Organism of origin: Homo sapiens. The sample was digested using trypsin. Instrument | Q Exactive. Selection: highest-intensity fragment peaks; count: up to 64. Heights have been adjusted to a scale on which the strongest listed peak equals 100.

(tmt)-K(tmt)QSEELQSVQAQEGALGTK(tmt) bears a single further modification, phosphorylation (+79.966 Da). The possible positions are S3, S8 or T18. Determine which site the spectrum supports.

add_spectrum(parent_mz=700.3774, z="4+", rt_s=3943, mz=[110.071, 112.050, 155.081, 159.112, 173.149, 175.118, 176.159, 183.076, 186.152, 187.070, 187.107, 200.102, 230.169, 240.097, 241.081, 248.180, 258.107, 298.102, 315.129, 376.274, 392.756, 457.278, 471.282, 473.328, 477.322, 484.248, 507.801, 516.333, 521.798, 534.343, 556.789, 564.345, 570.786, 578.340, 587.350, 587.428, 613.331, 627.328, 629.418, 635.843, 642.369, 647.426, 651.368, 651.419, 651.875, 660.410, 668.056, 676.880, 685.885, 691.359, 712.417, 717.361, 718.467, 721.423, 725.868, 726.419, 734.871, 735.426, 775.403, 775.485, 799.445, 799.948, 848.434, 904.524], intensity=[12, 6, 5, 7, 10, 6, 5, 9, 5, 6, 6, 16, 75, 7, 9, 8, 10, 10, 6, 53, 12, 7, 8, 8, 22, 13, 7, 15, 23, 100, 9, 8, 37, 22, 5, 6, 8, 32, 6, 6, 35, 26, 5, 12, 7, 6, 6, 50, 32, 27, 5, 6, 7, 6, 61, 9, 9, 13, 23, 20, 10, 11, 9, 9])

The modified site is S3, giving (tmt)-K(tmt)QS(ph)EELQSVQAQEGALGTK(tmt). Take b5^2+ at 570.786, b6^2+ at 627.328 and b7^2+ at 691.359: this evidence fits S3 and not S8. For y3 at 534.343, b5^2+ at 570.786 and b6^2+ at 627.328, S3 gives a match and placement on T18 gives none.

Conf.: 99%
Matched peaks: 376.274 y1; 477.322 y2; 534.343 y3; 647.426 y4; 718.467 y5; 775.485 y6; 904.524 y7; 587.428 b1; 570.786 b5^2+; 627.328 b6^2+; 691.359 b7^2+; 734.871 b8^2+; 848.434 b10^2+; 516.333 y3-18; 629.418 y4-18; 392.756 b3-98^2+; 457.278 b4-98^2+; 521.798 b5-98^2+; 578.340 b6-98^2+; 642.369 b7-98^2+; 685.885 b8-98^2+; 725.868 b8-18^2+; 735.426 b9-98^2+; 775.403 b9-18^2+; 799.445 b10-98^2+; 159.112 int. SV-28; 187.070 int. EG; 187.107 int. SV; 200.102 int. QA; 240.097 int. QE-18; 258.107 int. QE; 315.129 int. QEG; 230.169 cleaved tag; 799.948 b10-98^2+ isotope